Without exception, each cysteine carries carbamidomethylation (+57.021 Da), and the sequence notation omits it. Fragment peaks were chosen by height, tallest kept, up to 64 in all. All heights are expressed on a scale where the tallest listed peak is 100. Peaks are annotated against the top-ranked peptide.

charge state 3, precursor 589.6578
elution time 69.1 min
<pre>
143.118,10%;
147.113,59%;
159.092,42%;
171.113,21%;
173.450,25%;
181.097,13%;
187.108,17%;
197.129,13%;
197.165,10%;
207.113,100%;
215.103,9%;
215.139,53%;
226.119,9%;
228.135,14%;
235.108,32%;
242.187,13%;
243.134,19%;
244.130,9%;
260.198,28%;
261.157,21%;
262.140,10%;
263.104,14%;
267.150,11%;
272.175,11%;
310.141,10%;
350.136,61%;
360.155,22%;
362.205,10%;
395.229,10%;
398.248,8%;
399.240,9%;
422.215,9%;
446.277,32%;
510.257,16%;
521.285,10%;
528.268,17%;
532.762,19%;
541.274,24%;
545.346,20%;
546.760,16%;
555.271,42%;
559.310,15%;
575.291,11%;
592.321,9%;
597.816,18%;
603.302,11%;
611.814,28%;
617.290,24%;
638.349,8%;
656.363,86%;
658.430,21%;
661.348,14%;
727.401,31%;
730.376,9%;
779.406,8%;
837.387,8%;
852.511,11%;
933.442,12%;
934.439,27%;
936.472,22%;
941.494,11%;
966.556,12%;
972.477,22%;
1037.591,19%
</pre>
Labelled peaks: {"147.113": "y1", "159.092": "immonium W", "555.271": "b11²⁺", "446.277": "y3", "260.198": "y2", "611.814": "b12²⁺", "617.290": "b6", "972.477": "b10", "658.430": "y5", "545.346": "y4", "1037.591": "y9", "546.760": "b11-NH3²⁺", "661.348": "b13²⁺", "242.187": "y2-H2O", "966.556": "y8", "852.511": "y7", "603.302": "b12-NH3²⁺", "730.376": "b7", "422.215": "internal-NGHL", "399.240": "internal-LVW", "398.248": "y6²⁺"}
Ranking:
* KTGNSELANGHLVWLK - near certain
Molecular formula: C79H127N23O23; Share of listed intensity explained: 34%; Cleavages seen: 10 of 15; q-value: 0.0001; Protein's organism: Fusobacterium nucleatum; Order not fixed by the main ion series: K1-E6
Likely interfering peptide: SFDVAPPSIDK/2 at m/z 588.30, with b2 235.108, y2 262.140, b3 350.136, y5 559.310, y6 656.363, y7 727.401, y9 941.494

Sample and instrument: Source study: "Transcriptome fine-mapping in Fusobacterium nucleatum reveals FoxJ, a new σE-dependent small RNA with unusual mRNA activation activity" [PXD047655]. Source species: Fusobacterium nucleatum subsp. nucleatum ATCC 23726. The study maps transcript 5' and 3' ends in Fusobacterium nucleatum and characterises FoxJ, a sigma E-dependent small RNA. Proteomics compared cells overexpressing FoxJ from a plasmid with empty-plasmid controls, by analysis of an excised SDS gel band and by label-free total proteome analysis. Sample details: strain: ATCC 23726; material: cells; genome: NZ_CP028109.1. The digestion used trypsin. Instrument = Orbitrap Fusion; fragmentation = HCD.